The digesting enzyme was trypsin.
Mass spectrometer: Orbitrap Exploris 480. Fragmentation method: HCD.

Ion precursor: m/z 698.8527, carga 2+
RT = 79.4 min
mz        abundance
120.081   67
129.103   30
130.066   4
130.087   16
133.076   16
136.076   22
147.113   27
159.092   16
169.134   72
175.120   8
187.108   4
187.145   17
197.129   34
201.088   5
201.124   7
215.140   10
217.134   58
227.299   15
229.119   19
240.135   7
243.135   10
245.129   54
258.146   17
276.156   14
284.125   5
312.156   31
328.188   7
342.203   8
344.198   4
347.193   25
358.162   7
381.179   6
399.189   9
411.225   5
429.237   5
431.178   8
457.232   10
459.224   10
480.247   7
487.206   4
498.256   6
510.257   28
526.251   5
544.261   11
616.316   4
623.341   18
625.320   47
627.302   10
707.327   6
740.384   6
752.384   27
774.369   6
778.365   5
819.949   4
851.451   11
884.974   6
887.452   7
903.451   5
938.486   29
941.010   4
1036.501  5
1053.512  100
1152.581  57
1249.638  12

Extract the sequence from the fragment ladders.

The neutral mass is 1395.691 Da for the 2+ precursor at m/z 698.8527.

y series from the C-terminal end, starting value H2O + H+ (19.018):
y1 147.113: +128.095 = K
y2 276.156: +129.043 = E
y3 347.193: +71.037 = A
y4 510.257: +163.064 = Y
y5 623.341: +113.084 = L/I
y6 752.384: +129.043 = E
y7 851.451: +99.067 = V
y8 938.486: +87.035 = S
y9 1053.512: +115.026 = D
y10 1152.581: +99.069 = V
y11 1249.638: +97.057 = P
Whole peptide (MH+) minus the last y ion: 147.06 = F

Stepping through the b ions from the N-terminus, beginning from a proton (1.007):
b2 245.129: +244.122 = a gap that fits F + P, or L/I + M (order open)
b3 344.198: +99.069 = V
b4 459.224: +115.026 = D
b(n) 774.369: +315.145 = residues left unassigned
b(n) 887.452: +113.083 = L/I

The spectrum matches FPVDSVELYAEK, whose calculated mass is 1395.692 Da. The steps do not tell L from I, so the letters chosen there are not shown by the ladders.

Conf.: 0.99
Fragment matches: 147.113 (y1); 276.156 (y2); 347.193 (y3); 510.257 (y4); 623.341 (y5); 752.384 (y6); 851.451 (y7); 938.486 (y8); 1053.512 (y9); 1152.581 (y10); 1249.638 (y11); 625.320 (y11^2+); 245.129 (b2); 344.198 (b3); 459.224 (b4); 774.369 (b7); 887.452 (b8); 129.103 (y1-H2O); 130.087 (y1-NH3); 258.146 (y2-H2O); 616.316 (y11-H2O^2+); 217.134 (a2); 169.134 (internal PV-CO); 187.108 (internal SV); 197.129 (internal PV); 201.088 (internal AE); 201.124 (internal VE-CO); 215.140 (internal EL-CO); 229.119 (internal VE); 243.135 (internal EL); 312.156 (internal PVD); 342.203 (internal VEL); 399.189 (internal PVDS); 429.237 (internal SVEL); 431.178 (internal DSVE); 498.256 (internal PVDSV); 627.302 (internal PVDSVE); 120.081 (F immonium); 136.076 (Y immonium)